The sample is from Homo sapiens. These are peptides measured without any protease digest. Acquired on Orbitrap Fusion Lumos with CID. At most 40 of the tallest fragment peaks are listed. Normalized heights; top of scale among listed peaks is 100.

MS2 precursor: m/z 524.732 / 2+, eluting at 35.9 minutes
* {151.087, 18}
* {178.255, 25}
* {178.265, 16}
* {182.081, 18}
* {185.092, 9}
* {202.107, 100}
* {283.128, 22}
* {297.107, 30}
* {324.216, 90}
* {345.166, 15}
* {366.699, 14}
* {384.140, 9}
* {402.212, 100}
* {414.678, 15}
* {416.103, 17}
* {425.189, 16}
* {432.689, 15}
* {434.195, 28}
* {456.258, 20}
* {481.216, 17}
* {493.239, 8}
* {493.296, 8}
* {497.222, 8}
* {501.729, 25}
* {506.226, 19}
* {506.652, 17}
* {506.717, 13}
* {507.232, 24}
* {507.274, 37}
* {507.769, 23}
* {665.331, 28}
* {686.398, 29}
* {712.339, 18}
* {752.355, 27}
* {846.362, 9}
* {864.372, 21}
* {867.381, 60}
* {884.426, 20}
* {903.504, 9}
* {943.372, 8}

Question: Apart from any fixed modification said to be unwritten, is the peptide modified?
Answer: No.

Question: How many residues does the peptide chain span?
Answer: Number of residues: 9.

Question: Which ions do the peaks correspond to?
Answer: 182.081 (y1 +Y), 297.107 (y2 +D), 384.140 (y3 +S), 497.222 (y4 +I), 864.372 (y7 +TEH), 432.689 (y7^2), 481.216 (y8^2 +P), 185.092 (b2 +SP), 752.355 (b7), 867.381 (b8 +D), 434.195 (b8^2), 846.362 (y7-H2O), 425.189 (b8-H2O^2)

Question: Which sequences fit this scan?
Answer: SPTEHISDY - very high